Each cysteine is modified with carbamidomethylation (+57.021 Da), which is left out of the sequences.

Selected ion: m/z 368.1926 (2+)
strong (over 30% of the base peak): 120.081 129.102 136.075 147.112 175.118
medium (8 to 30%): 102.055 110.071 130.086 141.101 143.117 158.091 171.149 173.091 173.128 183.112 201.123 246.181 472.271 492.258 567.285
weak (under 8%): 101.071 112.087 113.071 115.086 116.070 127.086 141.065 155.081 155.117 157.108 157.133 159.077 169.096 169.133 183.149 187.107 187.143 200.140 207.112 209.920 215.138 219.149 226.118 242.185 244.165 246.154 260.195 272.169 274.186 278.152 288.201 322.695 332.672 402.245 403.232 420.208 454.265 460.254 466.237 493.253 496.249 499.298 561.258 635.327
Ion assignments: 175.12 is y1 +R, 274.19 is y2 +V, 403.23 is y3 +E, 460.25 is y4 +G, 561.26 is b6, 157.11 is y1-H2O, 158.09 is y1-NH3, 101.07 is a2, 102.06 is imm. E, 112.09 is imm. R-NH3, 120.08 is imm. F
Assignment: GAFGEVR - weak
Precursor neutral mass: 734.371 Da

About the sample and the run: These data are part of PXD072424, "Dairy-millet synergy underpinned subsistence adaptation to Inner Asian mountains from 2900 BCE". The biological material was derived from Homo sapiens. Experimental condition: material: dental calculus; extract: EDTA demineralization, FASP tryptic digest. Peptides were produced with trypsin as the protease. MS/MS acquired on Q Exactive HF.